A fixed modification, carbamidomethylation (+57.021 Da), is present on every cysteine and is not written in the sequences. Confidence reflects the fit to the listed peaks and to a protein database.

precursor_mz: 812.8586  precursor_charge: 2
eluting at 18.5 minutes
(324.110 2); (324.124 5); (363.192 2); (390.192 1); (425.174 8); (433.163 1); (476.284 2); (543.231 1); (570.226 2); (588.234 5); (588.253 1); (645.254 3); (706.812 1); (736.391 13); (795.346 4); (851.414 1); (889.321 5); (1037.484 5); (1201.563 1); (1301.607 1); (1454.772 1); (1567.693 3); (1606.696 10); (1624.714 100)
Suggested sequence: GHETYGEDPYLTSR
ID confidence: 0.99
Mods: none | Formula: C70H101N19O26 | Explained intensity: 87% | Cleavages seen: 9 of 13 | Precursor neutral mass: 1623.703 Da | Order not shown by the fragments: H2-E3, P9-Y10, T12-R14
Peak annotations:
(324.110 2) unknown; (324.124 5) b3; (363.192 2) y3; (390.192 1) unknown; (425.174 8) b4; (433.163 1) unknown; (476.284 2) y4; (543.231 1) unknown; (570.226 2) b5-H2O; (588.234 5) b5; (588.253 1) unknown; (645.254 3) b6; (706.812 1) y12-H2O^2; (736.391 13) y6; (795.346 4) unknown; (851.414 1) y7; (889.321 5) b8; (1037.484 5) y9; (1201.563 1) unknown; (1301.607 1) y11; (1454.772 1) unknown; (1567.693 3) y13; (1606.696 10) unknown; (1624.714 100) precursor

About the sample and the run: The digesting enzyme was trypsin.